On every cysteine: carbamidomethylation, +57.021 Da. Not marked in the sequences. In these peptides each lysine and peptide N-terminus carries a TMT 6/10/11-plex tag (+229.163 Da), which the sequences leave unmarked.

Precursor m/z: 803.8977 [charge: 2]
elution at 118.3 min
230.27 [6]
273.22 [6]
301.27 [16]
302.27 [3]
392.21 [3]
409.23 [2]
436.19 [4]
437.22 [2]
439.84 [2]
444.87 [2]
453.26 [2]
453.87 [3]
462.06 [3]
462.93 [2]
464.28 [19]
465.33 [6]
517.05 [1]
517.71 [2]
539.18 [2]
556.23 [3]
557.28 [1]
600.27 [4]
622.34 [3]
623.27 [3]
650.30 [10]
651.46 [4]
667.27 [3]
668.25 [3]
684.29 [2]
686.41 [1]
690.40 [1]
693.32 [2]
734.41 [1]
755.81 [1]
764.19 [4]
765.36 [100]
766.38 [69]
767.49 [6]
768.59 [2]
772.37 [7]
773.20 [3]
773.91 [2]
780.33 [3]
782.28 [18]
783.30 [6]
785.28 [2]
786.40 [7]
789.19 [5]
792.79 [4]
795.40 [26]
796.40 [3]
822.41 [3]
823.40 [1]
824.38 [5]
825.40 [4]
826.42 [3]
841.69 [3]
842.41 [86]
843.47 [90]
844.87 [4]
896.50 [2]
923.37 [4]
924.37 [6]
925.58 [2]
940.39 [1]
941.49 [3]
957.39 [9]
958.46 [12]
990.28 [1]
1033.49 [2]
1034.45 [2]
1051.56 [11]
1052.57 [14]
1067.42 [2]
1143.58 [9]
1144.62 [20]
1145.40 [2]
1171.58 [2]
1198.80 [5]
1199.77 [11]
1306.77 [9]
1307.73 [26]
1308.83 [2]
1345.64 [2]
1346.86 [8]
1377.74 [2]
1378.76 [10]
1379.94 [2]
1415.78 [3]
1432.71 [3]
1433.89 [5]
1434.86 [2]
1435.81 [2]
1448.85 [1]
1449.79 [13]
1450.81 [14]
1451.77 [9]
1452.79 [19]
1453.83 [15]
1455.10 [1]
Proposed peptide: AYWDGTQFFSR
Assignment confidence: secure, 99%
Calculated mass: 1605.7779 Da; Cleavages seen: 10 of 10; From protein: DNA ligase (PAPYR_9787, A0ABQ8U7K5); Position in protein: 103-113; Neutral mass: 1605.781 Da
Interpreted peaks:
* 765.36 = b4
* 842.41 = y7
* 464.28 = b2
* 301.27 = b1
* 1051.56 = b7
* 650.30 = b3
* 1306.77 = y10
* 957.39 = y8
* 1143.58 = y9
* 273.22 = a1
* 465.33 = b2+i
* 824.38 = y7-18
* 436.19 = a2
* 651.46 = b3+i
* 923.37 = b6
* 392.21 = y3-17
* 556.23 = y4
* 1432.71 = b10
* 667.27 = y5-17
* 822.41 = b5
* 622.34 = a3
* 1415.78 = b10-17
* 1345.64 = b9
* 1033.49 = b7-18
* 539.18 = y4-17
* 684.29 = y5
* 785.28 = y6
* 409.23 = y3
* 557.28 = y4+i
* 823.40 = b5+i

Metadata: This one is from Paratrimastix pyriformis. Sample conditions: material: cells; tmt channels: differential centrifugation subcellular fractions (LOPIT). Peptides were generated by digestion with trypsin. Instrument: Orbitrap Fusion; fragmentation: CID. Expect fragment mass errors of up to 0.5 m/z.